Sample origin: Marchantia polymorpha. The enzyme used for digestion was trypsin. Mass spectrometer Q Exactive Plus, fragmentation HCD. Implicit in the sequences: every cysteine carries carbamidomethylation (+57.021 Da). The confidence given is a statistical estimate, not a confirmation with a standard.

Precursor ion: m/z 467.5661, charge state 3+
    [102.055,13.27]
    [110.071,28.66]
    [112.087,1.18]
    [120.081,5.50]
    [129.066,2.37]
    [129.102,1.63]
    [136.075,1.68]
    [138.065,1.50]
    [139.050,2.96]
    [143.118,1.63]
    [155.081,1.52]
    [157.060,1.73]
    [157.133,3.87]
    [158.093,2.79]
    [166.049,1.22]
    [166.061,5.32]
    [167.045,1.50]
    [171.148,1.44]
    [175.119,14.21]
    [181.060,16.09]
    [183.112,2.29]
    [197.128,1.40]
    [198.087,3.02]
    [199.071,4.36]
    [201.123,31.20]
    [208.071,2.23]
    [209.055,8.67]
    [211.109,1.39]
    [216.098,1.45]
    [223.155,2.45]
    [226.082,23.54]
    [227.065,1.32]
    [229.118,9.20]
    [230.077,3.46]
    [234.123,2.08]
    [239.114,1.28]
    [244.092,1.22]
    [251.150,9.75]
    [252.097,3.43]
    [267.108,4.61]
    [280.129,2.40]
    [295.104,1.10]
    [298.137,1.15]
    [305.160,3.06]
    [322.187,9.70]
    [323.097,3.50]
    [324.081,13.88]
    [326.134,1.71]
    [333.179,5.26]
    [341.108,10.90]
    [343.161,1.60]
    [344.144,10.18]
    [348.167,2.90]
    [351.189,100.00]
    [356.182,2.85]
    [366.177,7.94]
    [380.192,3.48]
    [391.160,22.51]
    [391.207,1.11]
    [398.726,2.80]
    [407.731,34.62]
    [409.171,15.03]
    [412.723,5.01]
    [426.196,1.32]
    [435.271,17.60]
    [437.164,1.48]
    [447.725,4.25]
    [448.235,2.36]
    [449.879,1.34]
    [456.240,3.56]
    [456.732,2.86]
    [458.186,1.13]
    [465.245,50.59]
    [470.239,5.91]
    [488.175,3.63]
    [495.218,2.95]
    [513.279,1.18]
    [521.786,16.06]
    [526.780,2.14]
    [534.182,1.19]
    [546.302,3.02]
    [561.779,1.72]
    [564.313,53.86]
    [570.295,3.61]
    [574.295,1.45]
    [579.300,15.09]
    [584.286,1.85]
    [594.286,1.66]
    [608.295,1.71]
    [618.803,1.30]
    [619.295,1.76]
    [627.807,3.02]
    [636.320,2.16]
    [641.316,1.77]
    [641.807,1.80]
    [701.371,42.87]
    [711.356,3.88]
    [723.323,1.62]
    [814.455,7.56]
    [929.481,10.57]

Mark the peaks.
y1+: 175.119
y2+: 322.187
y3+: 435.271
y4+: 564.313
y5+: 701.371
y5++: 351.189
y6+: 814.455
y6++: 407.731
y7+: 929.481
y7++: 465.245
y8++: 521.786
y9++: 579.300
y10++: 636.320
b2+: 244.092
y1-NH3+: 158.093
y2-NH3+: 305.160
y4-H2O+: 546.302
y6-H2O++: 398.726
y7-H2O++: 456.240
y7-NH3++: 456.732
y9-H2O++: 570.295
y10-NH3++: 627.807
b2-H2O+: 226.082
b2-NH3+: 227.065
b3-H2O+: 341.108
a1+: 102.055
a2+: 216.098
int. DL-CO: 201.123
int. IH-CO: 223.155
int. DL: 229.118
int. ND: 230.077
int. HE-CO: 239.114
int. IH: 251.150
int. HE: 267.108
int. NDL: 343.161
int. DLD: 344.144
int. DIH: 366.177
int. IHE: 380.192
int. NDLD: 458.186
int. DIHE: 495.218
immonium H: 110.071
immonium R-NH3: 112.087
immonium F: 120.081

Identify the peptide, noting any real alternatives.
ENDLDIHELFR
P(correct): 0.99
Competing matches: none